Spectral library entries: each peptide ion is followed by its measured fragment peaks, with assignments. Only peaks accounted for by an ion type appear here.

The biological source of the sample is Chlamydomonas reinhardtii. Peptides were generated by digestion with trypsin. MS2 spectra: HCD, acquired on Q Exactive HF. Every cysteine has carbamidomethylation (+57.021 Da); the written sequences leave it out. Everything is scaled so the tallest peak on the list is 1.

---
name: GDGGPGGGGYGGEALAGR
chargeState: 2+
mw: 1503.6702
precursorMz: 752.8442
mass: [175.1188,212.1030,232.1422,303.1767,384.1525,487.2955,609.7973,730.3799,950.4639,1007.4863,1064.5051,1121.5177]
intensity: [0.317,0.336,0.442,0.507,0.280,0.325,1.000,0.561,0.466,0.666,0.554,0.728]
annotation: ["y1+","int GGP","y2+","y3+","b5+","y5+","y14++","y8+","y10+","y11+","y12+","y13+"]
Posterior probability: 99%